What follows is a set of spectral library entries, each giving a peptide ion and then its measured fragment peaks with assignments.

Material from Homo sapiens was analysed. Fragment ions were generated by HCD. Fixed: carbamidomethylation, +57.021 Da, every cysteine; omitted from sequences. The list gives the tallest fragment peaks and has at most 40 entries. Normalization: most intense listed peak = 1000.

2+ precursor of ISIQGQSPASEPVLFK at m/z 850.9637
> 987.546  1000 [y9]
> 1074.582  672 [y10]
> 1259.661  655 [y12]
> 603.385  559 [y5]
> 201.123  296 [b2]
> 242.149  263 [int. IQ]
> 296.196  221 [b3-H2O]
> 294.180  218 [y2]
> 407.266  163 [y3]
> 819.459  159 [y7]
> 685.362  151 [y13-H2O++]
> 329.181  150 [int. SIQ]
> 442.267  137 [b4]
> 1370.702  126 [y13-NH3]
> 382.170  126
> 506.271  120
> 694.368  117 [y13++]
> 314.143  111 [int. QGQ]
> 1046.530  110
> 331.233  107
> 297.119  104
> 1185.617  101 [y11-NH3]
> 350.982  100
> 173.128  94 [a2]
> 147.112  92 [y1]
> 1202.645  88 [y11]
> 479.224  79
> 1020.517  75
> 368.194  75
> 453.210  74
> 1387.710  74 [y13]
> 627.348  73 [b6]
> 299.171  73 [int. IQG]
> 1019.514  72
> 714.381  71 [b7]
> 384.151  71
> 676.844  68
> 386.202  65 [int. SIQG]
> 1242.636  64 [y12-NH3]
> 732.427  64 [y6]
Estimated probability: 99%